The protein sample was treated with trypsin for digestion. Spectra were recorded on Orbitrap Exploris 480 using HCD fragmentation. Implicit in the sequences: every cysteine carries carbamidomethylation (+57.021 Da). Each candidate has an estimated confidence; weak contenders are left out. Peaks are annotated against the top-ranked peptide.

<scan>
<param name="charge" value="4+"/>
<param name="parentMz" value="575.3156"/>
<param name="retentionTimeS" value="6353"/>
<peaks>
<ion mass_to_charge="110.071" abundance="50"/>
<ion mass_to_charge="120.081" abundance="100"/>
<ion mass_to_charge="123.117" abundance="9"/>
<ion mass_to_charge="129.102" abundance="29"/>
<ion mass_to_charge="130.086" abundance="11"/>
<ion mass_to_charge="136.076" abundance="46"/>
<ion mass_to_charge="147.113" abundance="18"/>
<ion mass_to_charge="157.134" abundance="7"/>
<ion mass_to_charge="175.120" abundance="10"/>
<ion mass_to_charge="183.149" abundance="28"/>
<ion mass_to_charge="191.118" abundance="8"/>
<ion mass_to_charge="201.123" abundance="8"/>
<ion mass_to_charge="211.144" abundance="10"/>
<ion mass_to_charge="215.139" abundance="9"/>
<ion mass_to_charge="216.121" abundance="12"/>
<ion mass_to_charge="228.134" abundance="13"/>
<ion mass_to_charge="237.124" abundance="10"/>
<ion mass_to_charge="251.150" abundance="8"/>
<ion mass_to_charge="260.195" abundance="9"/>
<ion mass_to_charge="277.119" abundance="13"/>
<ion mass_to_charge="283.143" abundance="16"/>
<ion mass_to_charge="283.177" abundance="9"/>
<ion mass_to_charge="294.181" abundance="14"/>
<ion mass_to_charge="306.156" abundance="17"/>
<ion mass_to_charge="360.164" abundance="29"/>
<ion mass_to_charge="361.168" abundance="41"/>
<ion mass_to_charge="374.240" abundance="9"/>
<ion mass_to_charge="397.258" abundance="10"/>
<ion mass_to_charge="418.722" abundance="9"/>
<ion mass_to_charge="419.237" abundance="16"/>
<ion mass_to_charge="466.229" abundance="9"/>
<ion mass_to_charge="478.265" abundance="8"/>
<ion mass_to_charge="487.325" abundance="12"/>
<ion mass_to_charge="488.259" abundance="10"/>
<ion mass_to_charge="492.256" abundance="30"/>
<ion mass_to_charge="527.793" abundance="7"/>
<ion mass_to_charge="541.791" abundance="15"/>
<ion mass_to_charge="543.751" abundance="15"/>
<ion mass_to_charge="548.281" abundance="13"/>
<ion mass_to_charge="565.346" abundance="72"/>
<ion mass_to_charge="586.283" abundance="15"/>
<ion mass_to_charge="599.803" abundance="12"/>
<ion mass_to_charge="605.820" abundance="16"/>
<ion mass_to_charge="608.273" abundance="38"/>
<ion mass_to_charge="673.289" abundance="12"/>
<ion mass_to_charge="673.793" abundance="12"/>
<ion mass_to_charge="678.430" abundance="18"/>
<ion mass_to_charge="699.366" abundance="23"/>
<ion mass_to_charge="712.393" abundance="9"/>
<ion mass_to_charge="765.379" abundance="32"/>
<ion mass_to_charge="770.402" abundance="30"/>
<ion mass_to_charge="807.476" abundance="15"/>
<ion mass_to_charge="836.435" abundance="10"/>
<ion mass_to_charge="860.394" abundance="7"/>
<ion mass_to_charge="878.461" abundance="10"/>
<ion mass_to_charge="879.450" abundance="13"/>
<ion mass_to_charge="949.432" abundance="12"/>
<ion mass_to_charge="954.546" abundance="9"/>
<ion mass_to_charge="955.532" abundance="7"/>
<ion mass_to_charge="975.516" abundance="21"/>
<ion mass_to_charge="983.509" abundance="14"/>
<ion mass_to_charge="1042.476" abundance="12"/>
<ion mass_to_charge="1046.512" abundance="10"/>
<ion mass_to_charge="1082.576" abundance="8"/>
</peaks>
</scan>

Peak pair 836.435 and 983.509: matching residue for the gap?
The gap amounts to 147.074; the matching residue is phenylalanine (F) at residue mass 147.068.

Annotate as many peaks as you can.
y1 at 147.113, y2 at 294.181, y4 at 466.229, y7 at 765.379, y8 at 878.461, y9 at 975.516, y9++ at 488.259, b8 at 836.435, b8++ at 418.722, b9 at 983.509, b9++ at 492.256, b10 at 1082.576, b10++ at 541.791, b11++ at 605.820, y1-H2O at 129.102, y1-NH3 at 130.086, Imm-H at 110.071, Imm-F at 120.081

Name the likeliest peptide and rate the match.
SKLNHNAAFVQIPIGLEGDFK (fairly confident, 90%)